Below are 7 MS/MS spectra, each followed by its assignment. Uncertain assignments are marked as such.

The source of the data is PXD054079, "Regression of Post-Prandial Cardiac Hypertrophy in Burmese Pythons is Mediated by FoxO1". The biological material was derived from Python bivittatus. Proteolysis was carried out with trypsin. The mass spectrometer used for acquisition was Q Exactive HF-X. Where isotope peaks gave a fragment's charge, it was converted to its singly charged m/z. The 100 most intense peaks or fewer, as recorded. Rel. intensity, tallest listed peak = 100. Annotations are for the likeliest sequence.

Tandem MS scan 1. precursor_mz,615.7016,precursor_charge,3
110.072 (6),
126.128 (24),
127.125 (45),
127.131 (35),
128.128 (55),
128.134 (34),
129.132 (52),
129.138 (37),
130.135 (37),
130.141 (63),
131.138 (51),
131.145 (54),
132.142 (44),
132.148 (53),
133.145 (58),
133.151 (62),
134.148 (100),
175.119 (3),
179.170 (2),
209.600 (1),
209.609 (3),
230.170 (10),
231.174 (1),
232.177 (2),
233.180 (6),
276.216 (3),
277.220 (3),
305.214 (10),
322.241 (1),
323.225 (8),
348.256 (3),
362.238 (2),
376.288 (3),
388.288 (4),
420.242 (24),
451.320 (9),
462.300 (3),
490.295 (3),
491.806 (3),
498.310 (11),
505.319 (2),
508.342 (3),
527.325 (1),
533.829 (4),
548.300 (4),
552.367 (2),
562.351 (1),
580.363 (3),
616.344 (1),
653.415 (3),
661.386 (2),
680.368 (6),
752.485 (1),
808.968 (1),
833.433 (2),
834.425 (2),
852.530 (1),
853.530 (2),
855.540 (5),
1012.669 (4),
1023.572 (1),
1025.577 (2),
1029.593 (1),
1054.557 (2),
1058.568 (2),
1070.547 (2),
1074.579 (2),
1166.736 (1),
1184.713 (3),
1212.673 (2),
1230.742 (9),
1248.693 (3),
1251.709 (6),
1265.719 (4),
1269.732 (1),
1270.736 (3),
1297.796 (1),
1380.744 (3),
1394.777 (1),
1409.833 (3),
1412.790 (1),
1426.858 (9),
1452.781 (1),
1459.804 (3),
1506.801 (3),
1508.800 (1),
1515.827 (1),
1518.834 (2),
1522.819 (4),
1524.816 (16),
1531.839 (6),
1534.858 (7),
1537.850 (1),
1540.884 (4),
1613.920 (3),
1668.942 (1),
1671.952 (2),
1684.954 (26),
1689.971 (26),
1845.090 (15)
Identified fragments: 126.13: reporter ion | 127.13: reporter ion | 127.13: reporter ion | 128.13: reporter ion | 128.13: reporter ion | 129.13: reporter ion | 129.14: reporter ion | 130.14: reporter ion | 130.14: reporter ion | 131.14: reporter ion | 131.15: reporter ion | 132.14: reporter ion | 132.15: reporter ion | 133.15: reporter ion | 133.15: reporter ion | 134.15: reporter ion | 305.21: intact tag | 420.24: b1 | 451.32: y1 | 548.30: b2 | 562.35: y2-H2O | 580.36: y2 | 661.39: b3 | 833.43: b5 | 1012.67: y3 | 1184.71: y5 | 1297.80: y6 | 1394.78: b7 | 1845.09: precursor
Match: (+304.21)-N(+0.98)QIGDK(+304.21)EK(+304.21) (confidence 98%)

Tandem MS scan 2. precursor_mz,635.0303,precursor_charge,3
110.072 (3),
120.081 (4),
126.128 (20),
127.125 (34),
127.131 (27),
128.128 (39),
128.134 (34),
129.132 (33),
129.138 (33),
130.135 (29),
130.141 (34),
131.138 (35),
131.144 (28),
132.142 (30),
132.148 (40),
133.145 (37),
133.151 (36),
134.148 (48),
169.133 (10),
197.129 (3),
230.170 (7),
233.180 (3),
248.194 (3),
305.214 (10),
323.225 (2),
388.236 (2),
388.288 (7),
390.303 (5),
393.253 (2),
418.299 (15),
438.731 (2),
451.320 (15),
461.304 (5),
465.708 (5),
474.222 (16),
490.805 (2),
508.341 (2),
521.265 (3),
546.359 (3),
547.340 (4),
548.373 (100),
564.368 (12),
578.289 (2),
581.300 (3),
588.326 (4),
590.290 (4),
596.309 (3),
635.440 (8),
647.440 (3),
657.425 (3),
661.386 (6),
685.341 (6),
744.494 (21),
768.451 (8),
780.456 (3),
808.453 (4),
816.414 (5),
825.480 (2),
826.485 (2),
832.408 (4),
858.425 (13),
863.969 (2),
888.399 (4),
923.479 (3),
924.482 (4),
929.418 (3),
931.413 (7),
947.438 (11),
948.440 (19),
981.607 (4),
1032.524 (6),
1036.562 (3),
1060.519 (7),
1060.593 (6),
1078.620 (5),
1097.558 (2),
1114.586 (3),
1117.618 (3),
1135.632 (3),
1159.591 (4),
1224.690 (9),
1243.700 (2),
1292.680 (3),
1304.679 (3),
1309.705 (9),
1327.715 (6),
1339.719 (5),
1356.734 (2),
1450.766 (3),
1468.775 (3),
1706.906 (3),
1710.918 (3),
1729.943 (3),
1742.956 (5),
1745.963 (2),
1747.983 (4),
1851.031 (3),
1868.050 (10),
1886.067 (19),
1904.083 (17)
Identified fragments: 120.08: immonium F | 126.13: reporter ion | 127.13: reporter ion | 127.13: reporter ion | 128.13: reporter ion | 128.13: reporter ion | 129.13: reporter ion | 129.14: reporter ion | 130.14: reporter ion | 130.14: reporter ion | 131.14: reporter ion | 131.14: reporter ion | 132.14: reporter ion | 132.15: reporter ion | 133.15: reporter ion | 133.15: reporter ion | 134.15: reporter ion | 305.21: intact tag | 390.30: a1 | 393.25: int. VPVP | 418.30: b1 | 451.32: y1 | 547.34: b2 | 548.37: y2 | 647.44: y3 | 661.39: b3 | 744.49: y4 | 780.46: a4 | 808.45: b4 | 947.44: b5 | 1032.52: a6 | 1060.52: b6 | 1159.59: b7 | 1224.69: y8-H2O | 1339.72: y9-NH3 | 1356.73: y9
Match: (+304.21)-IENFDLVPVPK(+304.21) with an aluminium ion in place of three protons (+23.958 Da); the site is not settled (confidence 90%)

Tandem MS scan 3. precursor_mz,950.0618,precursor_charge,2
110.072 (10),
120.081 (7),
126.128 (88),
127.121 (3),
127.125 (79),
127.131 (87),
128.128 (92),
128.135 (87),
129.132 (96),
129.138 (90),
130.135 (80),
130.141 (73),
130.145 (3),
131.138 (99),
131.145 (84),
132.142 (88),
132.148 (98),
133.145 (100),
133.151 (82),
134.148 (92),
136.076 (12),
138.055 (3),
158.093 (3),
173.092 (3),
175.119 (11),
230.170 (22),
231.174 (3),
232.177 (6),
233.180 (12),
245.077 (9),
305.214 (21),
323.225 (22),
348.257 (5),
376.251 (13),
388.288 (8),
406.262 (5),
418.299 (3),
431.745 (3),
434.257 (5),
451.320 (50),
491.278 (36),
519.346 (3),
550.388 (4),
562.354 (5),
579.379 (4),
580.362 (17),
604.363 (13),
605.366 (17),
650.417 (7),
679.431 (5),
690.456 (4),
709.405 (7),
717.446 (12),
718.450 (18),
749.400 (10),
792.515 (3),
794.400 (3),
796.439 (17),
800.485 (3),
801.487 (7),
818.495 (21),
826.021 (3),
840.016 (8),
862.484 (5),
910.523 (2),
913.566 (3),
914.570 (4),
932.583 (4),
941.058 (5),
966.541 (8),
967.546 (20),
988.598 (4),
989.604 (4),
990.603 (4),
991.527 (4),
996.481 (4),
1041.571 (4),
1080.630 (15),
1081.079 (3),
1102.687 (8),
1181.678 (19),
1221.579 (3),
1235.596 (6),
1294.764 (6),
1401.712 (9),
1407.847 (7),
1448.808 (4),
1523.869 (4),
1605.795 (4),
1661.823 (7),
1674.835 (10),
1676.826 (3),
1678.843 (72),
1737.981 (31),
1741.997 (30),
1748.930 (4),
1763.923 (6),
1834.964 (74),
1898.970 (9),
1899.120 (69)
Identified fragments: 126.13: reporter ion | 127.12: reporter ion | 127.13: reporter ion | 127.13: reporter ion | 128.13: reporter ion | 128.14: reporter ion | 129.13: reporter ion | 129.14: reporter ion | 130.14: reporter ion | 130.14: reporter ion | 130.15: reporter ion | 131.14: reporter ion | 131.15: reporter ion | 132.14: reporter ion | 132.15: reporter ion | 133.15: reporter ion | 133.15: reporter ion | 134.15: reporter ion | 305.21: intact tag | 348.26: a1 | 376.25: b1 | 451.32: y1 | 491.28: b2 | 562.35: y2-H2O | 580.36: y2 | 604.36: b3 | 605.37: b3+i | 709.41: y3 | 717.45: b4 | 718.45: b4+i | 796.44: y4 | 800.49: b5-H2O | 801.49: b5-H2O+i | 818.50: b5 | 913.57: b6-H2O | 914.57: b6-H2O+i | 966.54: y6 | 967.55: y6+i | 988.60: b7 | 989.60: b7+i | 990.60: b7+2i
Match: (+304.21)-ADLITLGLSEEK(+304.21) with an M+2 precursor (confidence 99%)

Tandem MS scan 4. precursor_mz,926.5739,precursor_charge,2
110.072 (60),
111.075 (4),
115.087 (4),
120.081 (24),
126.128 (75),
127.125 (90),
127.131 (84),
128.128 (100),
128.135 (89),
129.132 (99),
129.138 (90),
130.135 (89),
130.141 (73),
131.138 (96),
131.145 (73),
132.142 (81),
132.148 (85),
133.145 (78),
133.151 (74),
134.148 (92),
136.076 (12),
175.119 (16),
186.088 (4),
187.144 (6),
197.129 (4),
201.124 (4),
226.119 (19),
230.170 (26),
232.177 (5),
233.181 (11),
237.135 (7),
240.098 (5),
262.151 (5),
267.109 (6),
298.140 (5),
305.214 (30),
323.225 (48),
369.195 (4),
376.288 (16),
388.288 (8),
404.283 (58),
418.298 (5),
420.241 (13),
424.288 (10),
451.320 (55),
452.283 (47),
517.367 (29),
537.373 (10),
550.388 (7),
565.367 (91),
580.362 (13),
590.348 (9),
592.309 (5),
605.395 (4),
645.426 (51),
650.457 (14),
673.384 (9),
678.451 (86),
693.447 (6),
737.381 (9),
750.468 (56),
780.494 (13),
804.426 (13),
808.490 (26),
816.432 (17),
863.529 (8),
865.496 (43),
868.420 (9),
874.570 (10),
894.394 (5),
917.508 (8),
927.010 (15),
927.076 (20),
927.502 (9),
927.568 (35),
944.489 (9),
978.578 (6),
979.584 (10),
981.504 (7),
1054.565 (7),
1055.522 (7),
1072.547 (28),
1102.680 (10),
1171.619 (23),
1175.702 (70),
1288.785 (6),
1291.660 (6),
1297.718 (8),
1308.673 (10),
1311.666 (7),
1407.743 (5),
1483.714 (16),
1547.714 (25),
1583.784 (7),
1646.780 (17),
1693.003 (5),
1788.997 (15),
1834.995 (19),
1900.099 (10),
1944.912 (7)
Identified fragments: 120.08: immonium F | 126.13: reporter ion | 127.13: reporter ion | 127.13: reporter ion | 128.13: reporter ion | 128.14: reporter ion | 129.13: reporter ion | 129.14: reporter ion | 130.14: reporter ion | 130.14: reporter ion | 131.14: reporter ion | 131.15: reporter ion | 132.14: reporter ion | 132.15: reporter ion | 133.15: reporter ion | 133.15: reporter ion | 134.15: reporter ion | 305.21: intact tag | 424.29: a1 | 451.32: y1 | 452.28: b1 | 537.37: a2 | 565.37: b2 | 580.36: y2 | 650.46: a3 | 678.45: b3 | 693.45: y3 | 750.47: y4 | 865.50: y5 | 874.57: b5 | 978.58: y6 | 1102.68: b7
Match: (+304.21)-FLIPVLN(+0.98)GLEK(+304.21) (confidence 99%)

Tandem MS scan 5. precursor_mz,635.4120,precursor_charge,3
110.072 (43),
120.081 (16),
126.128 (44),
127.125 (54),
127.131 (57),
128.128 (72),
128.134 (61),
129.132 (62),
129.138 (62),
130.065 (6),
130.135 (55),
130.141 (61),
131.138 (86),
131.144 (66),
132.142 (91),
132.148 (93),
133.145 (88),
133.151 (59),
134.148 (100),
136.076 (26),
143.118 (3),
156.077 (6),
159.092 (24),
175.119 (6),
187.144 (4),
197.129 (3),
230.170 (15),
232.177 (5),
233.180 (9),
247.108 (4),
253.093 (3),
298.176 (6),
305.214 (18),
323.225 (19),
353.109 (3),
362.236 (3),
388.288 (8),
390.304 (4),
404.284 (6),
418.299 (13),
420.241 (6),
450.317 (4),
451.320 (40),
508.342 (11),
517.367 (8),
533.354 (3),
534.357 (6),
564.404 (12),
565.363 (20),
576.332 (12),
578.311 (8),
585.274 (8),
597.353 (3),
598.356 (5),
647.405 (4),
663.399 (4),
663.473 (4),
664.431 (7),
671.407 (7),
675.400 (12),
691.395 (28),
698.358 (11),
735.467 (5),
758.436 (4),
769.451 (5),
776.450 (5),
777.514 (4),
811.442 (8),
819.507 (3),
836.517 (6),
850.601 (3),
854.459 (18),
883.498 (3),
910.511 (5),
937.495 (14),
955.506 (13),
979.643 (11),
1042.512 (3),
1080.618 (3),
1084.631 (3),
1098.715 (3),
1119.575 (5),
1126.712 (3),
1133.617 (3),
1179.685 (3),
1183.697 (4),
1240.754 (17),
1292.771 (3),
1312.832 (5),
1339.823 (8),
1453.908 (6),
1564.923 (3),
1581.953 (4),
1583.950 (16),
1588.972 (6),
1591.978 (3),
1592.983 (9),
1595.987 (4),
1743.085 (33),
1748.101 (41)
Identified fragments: 120.08: immonium F | 126.13: reporter ion | 127.13: reporter ion | 127.13: reporter ion | 128.13: reporter ion | 128.13: reporter ion | 129.13: reporter ion | 129.14: reporter ion | 130.14: reporter ion | 130.14: reporter ion | 131.14: reporter ion | 131.14: reporter ion | 132.14: reporter ion | 132.15: reporter ion | 133.15: reporter ion | 133.15: reporter ion | 134.15: reporter ion | 305.21: intact tag | 390.30: a1 | 418.30: b1 | 451.32: y1 | 564.40: y2 | 663.47: y3 | 777.51: y4 | 850.60: b2 | 979.64: b3 | 1098.72: a4 | 1126.71: b4 | 1240.75: b5 | 1339.82: b6
Match: (+304.21)-LK(+304.21)EFNVLK(+304.21) with an M+1 precursor (confidence 99%)

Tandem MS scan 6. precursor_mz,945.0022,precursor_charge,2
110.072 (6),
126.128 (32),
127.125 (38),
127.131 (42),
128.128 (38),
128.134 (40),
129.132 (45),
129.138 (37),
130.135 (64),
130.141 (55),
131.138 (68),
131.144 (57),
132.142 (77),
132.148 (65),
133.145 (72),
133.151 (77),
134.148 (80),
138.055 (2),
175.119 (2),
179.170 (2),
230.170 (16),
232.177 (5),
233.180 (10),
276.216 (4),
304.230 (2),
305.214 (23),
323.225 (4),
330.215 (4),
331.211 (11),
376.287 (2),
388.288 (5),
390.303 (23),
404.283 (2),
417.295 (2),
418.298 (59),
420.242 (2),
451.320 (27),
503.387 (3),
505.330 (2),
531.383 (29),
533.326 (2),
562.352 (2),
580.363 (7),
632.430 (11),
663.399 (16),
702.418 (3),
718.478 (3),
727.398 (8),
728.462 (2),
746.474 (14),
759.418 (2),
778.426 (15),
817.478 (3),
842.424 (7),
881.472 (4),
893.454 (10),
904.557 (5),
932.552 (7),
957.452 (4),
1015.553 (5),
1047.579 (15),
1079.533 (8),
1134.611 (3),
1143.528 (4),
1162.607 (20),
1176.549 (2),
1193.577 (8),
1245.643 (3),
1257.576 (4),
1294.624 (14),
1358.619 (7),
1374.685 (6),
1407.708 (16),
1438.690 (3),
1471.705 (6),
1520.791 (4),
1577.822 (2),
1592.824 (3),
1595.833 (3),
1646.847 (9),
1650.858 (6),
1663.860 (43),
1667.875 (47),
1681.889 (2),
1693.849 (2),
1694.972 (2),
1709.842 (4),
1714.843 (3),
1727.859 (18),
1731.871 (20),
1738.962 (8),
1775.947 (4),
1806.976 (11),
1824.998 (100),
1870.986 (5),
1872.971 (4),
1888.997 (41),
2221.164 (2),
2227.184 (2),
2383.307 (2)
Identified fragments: nothing assigned
Match: unknown

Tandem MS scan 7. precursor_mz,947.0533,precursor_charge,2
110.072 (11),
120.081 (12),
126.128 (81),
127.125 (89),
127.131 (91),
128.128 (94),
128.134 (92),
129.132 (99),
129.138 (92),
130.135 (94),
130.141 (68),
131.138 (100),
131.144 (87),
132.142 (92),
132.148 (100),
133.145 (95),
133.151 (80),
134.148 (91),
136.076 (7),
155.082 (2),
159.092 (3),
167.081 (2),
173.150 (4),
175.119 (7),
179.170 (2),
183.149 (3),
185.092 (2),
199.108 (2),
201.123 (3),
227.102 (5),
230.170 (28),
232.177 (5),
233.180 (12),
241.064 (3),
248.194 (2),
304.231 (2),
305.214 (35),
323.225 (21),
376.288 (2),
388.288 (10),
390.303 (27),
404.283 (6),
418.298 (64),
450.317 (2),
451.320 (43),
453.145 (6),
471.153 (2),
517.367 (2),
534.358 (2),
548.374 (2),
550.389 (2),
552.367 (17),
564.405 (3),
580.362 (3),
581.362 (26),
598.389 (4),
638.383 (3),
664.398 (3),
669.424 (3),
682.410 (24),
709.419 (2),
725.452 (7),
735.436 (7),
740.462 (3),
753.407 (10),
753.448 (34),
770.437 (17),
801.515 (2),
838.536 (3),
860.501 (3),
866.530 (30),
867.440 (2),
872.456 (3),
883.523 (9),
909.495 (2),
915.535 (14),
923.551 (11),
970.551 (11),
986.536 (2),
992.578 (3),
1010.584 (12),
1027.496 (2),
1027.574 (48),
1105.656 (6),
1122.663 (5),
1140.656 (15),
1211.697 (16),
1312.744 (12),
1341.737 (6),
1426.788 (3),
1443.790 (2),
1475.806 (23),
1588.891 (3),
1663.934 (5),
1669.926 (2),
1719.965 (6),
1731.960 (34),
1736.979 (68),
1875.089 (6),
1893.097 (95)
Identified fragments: 126.13: reporter ion | 127.13: reporter ion | 127.13: reporter ion | 128.13: reporter ion | 128.13: reporter ion | 129.13: reporter ion | 129.14: reporter ion | 130.14: reporter ion | 130.14: reporter ion | 131.14: reporter ion | 131.14: reporter ion | 132.14: reporter ion | 132.15: reporter ion | 133.15: reporter ion | 133.15: reporter ion | 134.15: reporter ion | 136.08: immonium Y | 159.09: immonium W | 201.12: int. SL | 305.21: intact tag | 390.30: a1 | 418.30: b1 | 451.32: y1 | 534.36: y2-H2O | 552.37: y2 | 581.36: b2 | 664.40: b3-H2O | 682.41: b3 | 725.45: a4 | 735.44: b4-H2O | 753.41: y3-NH3 | 753.45: b4 | 770.44: y3 | 838.54: a5 | 866.53: b5 | 883.52: y4 | 923.55: b6 | 970.55: y5 | 992.58: b7-H2O | 1010.58: b7 | 1027.57: y6 | 1105.66: b8-H2O | 1140.66: y7 | 1211.70: y8 | 1312.74: y9 | 1341.74: b9 | 1475.81: y10 | 1893.10: precursor
Match: (+304.21)-IYTAIGSLW(+31.99)TK(+304.21) (confidence 90%)